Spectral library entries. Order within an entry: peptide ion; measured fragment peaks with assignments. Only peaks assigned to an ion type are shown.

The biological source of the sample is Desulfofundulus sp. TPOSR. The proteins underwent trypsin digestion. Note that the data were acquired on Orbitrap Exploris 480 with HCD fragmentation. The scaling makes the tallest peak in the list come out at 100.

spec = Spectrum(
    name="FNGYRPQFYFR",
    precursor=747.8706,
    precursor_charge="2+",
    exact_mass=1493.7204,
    mz=np.array([857.432,120.081,175.120,739.358,1216.599,1173.555,638.306,738.865,1010.487,1320.626,136.076,305.161,996.507,262.120,982.497,319.144,226.120,665.828,617.322,112.087,158.093]),
    intensity=np.array([100,75,72,67,37,33,30,28,27,27,27,22,22,21,19,17,17,13,11,10,10]),
    label=["y6+","imm F","y1+","p-NH3++","y9-NH3+","b9+","b5+","p-H2O++","b8+","b10+","imm Y","y2-NH3+","y7-NH3+","b2+","a8+","b3+","int. PQ","y10-NH3++","y9++","imm R-NH3","y1-NH3+"]
)
ID confidence: 99%

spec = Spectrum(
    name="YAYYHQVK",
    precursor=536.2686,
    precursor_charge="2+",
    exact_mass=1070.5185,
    mz=np.array([136.076,207.113,837.438,674.370,129.103,511.302,527.758,235.108,908.466,419.219,110.072,147.114,454.738,592.251,429.190,826.372,374.239,398.167,130.087]),
    intensity=np.array([100,46,31,29,29,26,23,23,22,19,13,12,12,9,8,7,7,6,6]),
    label=["imm Y","a2+","y6+","y5+","y1-H2O+","y4+","p-NH3++","b2+","y7+","y6++","imm H","y1+","y7++","int. YYHQ","int. YHQ","b6+","y3+","b3+","y1-NH3+"]
)
ID confidence: 99%

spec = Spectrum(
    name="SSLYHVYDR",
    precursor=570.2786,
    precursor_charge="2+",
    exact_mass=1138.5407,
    mz=np.array([689.339,552.276,175.119,136.076,345.173,110.072,852.400,270.146,453.212,426.705,526.761,147.077,288.156,965.489]),
    intensity=np.array([100,79,71,68,62,59,49,46,34,27,23,17,16,13]),
    label=["y5+","y4+","y1+","imm Y","y5++","imm H","y6+","b3-H2O+","y3+","y6++","y8++","a2+","b3+","y7+"]
)
ID confidence: 99%

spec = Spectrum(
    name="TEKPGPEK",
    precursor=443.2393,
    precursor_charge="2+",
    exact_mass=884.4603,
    mz=np.array([129.103,527.284,655.378,203.104,147.113,130.087,231.099,381.178,430.234,328.193,509.268,213.088,784.419,155.083,102.056,373.208,637.375]),
    intensity=np.array([100,80,43,29,23,18,17,12,11,9,9,8,7,6,6,6,5]),
    label=["y1-H2O+","y5+","y6+","a2+","y1+","y1-NH3+","b2+","int. PGPE","y4+","y6++","y5-H2O+","b2-H2O+","y7+","int. PG","imm E","y3+","y6-H2O+"]
)
ID confidence: 99%